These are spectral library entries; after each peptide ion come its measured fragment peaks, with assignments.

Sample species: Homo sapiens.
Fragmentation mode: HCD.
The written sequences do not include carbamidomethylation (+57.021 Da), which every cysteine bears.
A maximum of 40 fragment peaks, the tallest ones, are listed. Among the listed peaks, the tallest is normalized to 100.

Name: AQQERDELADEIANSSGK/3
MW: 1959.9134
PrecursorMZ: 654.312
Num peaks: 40
136.076 17
137.116 14
147.113 12 y1+
155.081 7
157.133 12 int LA-CO
172.108 9 a2+
173.129 7
183.077 34 b2-NH3+
185.128 9 int LA
187.072 10 int AD
187.108 8 y2-NH3+
197.128 11
200.102 63 b2+
204.134 13 y2+
215.139 15
217.082 7 int DE-CO
245.077 14 int DE
291.166 14 y3+
316.113 10 int ADE
371.296 7
378.199 35 y4+
422.987 10
433.354 8
492.241 17 y5+
518.147 8
563.275 100 y6+
672.741 8
676.365 31 y7+
769.307 11
805.398 10 y8+
829.387 12
857.378 59 b7+
920.432 40 y9+
957.434 10
970.458 10 b8+
991.461 10 y10+
992.475 14
1042.498 10
1156.519 14 b10+
1285.560 16 b11+
Match confidence: confident